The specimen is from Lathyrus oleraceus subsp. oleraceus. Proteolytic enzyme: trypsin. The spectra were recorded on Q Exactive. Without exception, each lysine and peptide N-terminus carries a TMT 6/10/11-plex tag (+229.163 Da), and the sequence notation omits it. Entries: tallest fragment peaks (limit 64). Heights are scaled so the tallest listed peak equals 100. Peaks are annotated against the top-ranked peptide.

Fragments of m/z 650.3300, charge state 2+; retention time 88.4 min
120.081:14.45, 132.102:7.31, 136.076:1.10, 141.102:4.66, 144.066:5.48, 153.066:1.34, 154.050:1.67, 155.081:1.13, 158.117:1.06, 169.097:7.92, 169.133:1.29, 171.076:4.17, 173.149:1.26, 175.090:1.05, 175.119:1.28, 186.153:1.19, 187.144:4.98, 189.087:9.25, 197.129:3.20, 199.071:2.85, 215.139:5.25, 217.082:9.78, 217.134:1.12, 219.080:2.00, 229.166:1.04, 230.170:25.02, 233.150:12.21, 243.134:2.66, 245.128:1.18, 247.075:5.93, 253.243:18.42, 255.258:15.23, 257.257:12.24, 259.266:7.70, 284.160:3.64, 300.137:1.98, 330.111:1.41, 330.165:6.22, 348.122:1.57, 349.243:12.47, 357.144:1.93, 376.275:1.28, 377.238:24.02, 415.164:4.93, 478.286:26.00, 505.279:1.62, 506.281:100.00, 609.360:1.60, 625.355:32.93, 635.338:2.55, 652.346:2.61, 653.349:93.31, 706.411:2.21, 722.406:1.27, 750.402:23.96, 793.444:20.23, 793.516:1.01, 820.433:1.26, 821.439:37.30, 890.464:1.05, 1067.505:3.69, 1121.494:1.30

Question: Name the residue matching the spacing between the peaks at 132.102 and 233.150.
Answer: Gap: 101.048 | Match: threonine (T) | Residue mass: 101.048

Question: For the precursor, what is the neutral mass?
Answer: It is 1298.645 Da, since (m/z − 1.00728) × 2 gives that value.

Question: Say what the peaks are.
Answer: 132.102 [y1]; 233.150 [y2]; 377.238 [b1]; 506.281 [b2]; 653.349 [b3]; 750.402 [b4]; 821.439 [b5]; 1067.505 [b7]; 215.139 [y2-18]; 330.165 [y3-18]; 635.338 [b3-18]; 349.243 [a1]; 478.286 [a2]; 625.355 [a3]; 722.406 [a4]; 793.444 [a5]; 141.102 [internal PA-28]; 169.097 [internal PA]; 189.087 [internal DT-28]; 199.071 [internal DT-18]; 217.082 [internal DT]; 217.134 [internal FP-28]; 219.080 [internal MD-28]; 245.128 [internal FP]; 247.075 [internal MD]; 300.137 [internal PAM]; 330.111 [internal MDT-18]; 348.122 [internal MDT]; 415.164 [internal PAMD]; 120.081 [immonium F]; 230.170 [whole tag]

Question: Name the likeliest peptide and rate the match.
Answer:
1. FEFPAMDTL [0.99]

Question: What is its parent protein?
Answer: Ribulose bisphosphate carboxylase large chain (rbcL, P04717, Pisum sativum), residues 467 to 475 (other genes whose proteins hold it: 1).

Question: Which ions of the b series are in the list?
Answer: b1, b2, b3, b4, b5 and b7.

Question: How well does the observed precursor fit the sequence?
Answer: The theoretical value, m/z 650.3283, yields a relative error of +2.7 ppm.